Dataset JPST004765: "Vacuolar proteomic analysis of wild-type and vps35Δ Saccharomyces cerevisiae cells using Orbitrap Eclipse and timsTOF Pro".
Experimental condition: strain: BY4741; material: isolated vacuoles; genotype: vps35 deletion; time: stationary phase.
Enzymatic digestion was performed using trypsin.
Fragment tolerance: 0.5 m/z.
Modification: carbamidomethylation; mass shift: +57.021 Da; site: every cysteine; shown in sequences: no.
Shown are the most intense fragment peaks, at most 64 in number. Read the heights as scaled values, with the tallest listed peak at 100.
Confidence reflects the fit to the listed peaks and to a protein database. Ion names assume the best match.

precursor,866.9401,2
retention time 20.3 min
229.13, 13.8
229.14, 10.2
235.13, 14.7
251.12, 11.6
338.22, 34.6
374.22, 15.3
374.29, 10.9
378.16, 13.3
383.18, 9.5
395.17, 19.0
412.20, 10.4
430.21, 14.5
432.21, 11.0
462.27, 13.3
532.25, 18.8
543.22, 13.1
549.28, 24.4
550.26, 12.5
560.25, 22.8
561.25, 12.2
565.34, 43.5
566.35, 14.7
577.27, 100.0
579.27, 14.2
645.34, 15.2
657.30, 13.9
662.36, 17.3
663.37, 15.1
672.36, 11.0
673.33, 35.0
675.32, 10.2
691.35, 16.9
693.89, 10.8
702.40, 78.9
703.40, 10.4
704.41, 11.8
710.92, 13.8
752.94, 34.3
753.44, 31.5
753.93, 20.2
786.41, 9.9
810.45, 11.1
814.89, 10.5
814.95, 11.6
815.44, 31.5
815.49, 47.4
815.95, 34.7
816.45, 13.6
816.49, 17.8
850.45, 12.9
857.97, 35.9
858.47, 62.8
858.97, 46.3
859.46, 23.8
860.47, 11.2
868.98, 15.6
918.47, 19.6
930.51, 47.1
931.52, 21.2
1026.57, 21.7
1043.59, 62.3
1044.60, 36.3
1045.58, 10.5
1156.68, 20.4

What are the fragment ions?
{"338.22": "y2 +YR", "565.34": "y4 +NI", "702.40": "y5 +H", "815.49": "y6 +L", "930.51": "y7 +D", "1043.59": "y8 +L", "1156.68": "y9 +I", "752.94": "y12++ +SNF", "229.13": "b2 +NN", "430.21": "b4 +SN", "577.27": "b5 +F", "918.47": "b8 +ILD", "1026.57": "y8-NH3", "412.20": "b4-H2O", "560.25": "b5-NH3", "672.36": "b6-H2O", "673.33": "b6-NH3", "786.41": "b7-NH3", "549.28": "a5", "662.36": "a6", "857.97": "precursor-H2O++", "566.35": "y4 M+1", "703.40": "y5 M+1", "931.52": "y7 M+1", "1044.60": "y8 M+1"}

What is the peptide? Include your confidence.
1) NNSNFILDLHNIYR (0.99)

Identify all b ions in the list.
b2, b4, b5 and b8.